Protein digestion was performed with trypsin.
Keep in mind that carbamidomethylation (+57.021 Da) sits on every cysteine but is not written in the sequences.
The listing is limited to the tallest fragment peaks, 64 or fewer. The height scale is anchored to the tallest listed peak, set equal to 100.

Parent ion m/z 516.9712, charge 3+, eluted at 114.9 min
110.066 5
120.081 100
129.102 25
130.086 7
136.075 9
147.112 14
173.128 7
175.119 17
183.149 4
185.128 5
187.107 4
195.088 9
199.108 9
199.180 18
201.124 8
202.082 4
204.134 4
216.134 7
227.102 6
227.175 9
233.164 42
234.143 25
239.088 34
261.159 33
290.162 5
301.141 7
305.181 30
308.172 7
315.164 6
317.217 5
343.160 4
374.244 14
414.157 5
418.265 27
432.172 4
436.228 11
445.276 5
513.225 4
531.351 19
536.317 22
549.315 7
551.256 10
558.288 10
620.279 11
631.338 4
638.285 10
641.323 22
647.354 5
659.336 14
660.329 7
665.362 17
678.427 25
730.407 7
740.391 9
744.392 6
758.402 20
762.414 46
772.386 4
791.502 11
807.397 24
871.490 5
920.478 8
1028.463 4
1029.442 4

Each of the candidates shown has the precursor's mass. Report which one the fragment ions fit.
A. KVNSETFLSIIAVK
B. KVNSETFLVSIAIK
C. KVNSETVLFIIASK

Answer: C

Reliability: 0.99
Peaks accounted for: 147.112 [y1]; 234.143 [y2]; 305.181 [y3]; 418.265 [y4]; 531.351 [y5]; 791.502 [y7]; 558.288 [b5]; 659.336 [b6]; 758.402 [b7]; 871.490 [b8]; 129.102 [y1-H2O]; 130.086 [y1-NH3]; 216.134 [y2-H2O]; 201.124 [y4-NH3++]; 641.323 [b6-H2O]; 740.391 [b7-H2O]; 631.338 [a6]; 730.407 [a7]; 185.128 [IA internal]; 199.180 [II-CO internal]; 202.082 [NS internal]; 227.175 [II internal]; 233.164 [LF-CO internal]; 261.159 [LF internal]; 374.244 [LFI internal]; 432.172 [NSET internal]; 120.081 [imm F]
Another precursor seems to contribute: HGLQDSFPETFLR [z=3] - 175.119 [y1]; 195.088 [b2]; 308.172 [b3]; 436.228 [b4]; 536.317 [y4]; 551.256 [b5]; 638.285 [b6]; 665.362 [y5]; 762.414 [y6]